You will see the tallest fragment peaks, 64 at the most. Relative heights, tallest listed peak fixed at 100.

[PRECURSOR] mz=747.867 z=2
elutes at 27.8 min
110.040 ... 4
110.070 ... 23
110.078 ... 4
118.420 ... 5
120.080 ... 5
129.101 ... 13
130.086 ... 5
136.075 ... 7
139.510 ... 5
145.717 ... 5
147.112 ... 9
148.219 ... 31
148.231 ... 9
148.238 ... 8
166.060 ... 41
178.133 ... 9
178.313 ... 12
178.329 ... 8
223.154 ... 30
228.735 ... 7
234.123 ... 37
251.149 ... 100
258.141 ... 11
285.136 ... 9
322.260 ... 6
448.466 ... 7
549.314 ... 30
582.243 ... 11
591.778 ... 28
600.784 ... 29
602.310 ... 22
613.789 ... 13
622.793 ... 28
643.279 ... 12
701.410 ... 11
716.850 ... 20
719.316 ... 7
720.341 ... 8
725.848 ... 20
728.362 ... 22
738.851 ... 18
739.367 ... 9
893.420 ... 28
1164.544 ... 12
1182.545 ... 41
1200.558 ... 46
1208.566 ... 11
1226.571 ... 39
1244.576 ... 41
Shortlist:
1. IHPVGDLHPTEQK plus an aluminium ion in place of three protons (+23.958 Da), site not determined: 40%
Measured neutral mass: 1493.719 Da
Assignments: Imm-H = 110.070 | y1-H2O = 129.101 | y1-NH3 = 130.086 | y1 = 147.112 | a2 = 223.154 | b2 = 251.149 | y2-NH3 = 258.141 | y5 = 602.310 | y11-H2O²⁺ = 613.789 | y11²⁺ = 622.793 | b6 = 643.279 | parent-H2O²⁺ = 738.851 | y6 = 739.367 | b8 = 893.420 | y11-H2O = 1226.571 | y11 = 1244.576

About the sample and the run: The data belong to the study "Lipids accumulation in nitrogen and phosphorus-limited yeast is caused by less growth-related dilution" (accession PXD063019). The study covers Yarrowia lipolytica and Rhodotorula toruloides. Enzyme used for proteolysis: trypsin. Peptides were fragmented with HCD.